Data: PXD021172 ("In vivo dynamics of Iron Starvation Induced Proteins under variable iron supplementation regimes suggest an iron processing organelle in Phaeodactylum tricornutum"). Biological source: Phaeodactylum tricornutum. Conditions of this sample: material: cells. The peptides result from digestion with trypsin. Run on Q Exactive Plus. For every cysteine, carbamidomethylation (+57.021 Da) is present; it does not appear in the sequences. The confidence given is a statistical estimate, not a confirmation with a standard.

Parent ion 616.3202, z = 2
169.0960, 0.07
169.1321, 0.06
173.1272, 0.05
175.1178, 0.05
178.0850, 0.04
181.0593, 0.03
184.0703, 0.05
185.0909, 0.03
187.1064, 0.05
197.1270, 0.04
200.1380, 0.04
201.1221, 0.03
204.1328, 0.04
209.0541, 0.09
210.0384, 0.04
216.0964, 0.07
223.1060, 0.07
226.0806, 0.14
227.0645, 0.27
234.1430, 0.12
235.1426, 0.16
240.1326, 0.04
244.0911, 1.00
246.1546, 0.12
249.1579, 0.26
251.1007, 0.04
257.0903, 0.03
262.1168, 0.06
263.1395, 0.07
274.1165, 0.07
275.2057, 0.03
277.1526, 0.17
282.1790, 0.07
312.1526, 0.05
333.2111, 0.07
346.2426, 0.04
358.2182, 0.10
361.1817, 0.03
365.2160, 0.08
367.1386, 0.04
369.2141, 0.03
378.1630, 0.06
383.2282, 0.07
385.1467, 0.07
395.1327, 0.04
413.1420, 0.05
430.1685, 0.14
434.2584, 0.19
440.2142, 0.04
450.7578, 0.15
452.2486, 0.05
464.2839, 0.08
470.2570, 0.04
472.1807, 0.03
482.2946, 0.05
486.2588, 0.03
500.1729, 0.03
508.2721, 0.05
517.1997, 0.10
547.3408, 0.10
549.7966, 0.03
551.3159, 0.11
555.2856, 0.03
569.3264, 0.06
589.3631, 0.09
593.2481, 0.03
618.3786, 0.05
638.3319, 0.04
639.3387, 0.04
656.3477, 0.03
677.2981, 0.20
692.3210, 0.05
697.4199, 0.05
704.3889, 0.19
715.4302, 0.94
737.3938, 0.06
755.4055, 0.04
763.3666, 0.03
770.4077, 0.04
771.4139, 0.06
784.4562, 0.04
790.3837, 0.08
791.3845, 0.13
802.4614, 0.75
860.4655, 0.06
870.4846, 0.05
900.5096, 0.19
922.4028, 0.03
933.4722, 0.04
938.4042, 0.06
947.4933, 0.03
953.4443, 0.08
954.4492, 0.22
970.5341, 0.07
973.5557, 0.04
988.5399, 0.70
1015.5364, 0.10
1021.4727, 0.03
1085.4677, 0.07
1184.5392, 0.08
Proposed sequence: DQWSPALTVSK
Match probability: 0.99
PTMs: none; Chemical formula: C55H86N14O18; Theoretical neutral mass: 1230.6245 Da; Share of listed intensity explained: 54%; Organism: Phaeodactylum tricornutum; Order not shown by the fragments: D1-Q2, S10-K11
Assigned peaks:
ion	m/z
y2	234.1430
y3	333.2111
y4	434.2584
y5	547.3408
y6	618.3786
y7	715.4302
y7^2	358.2182
y8	802.4614
y9	988.5399
b2	244.0911
b3	430.1685
b4	517.1997
y7-18	697.4199
y8-18	784.4562
y9-18	970.5341
y9-17^2	486.2588
y10-18^2	549.7966
b2-18	226.0806
b2-17	227.0645
b3-17	413.1420
b4-17	500.1729
a2	216.0964
PA internal	169.0960
TV-28 internal	173.1272
SP internal	185.0909
VS internal	187.1064
TV internal	201.1221
WS internal	274.1165
PAL internal	282.1790
PALT internal	383.2282
PALTV internal	482.2946
PALTVS internal	569.3264
Probably mixed in: YLYIGCVDAR, charge 2, m/z 615.30; its peaks: y1 175.1178, y2 246.1546, b2 277.1526, y3 361.1817, b3 440.2142, y6 677.2981, y7 790.3837, y8 953.4443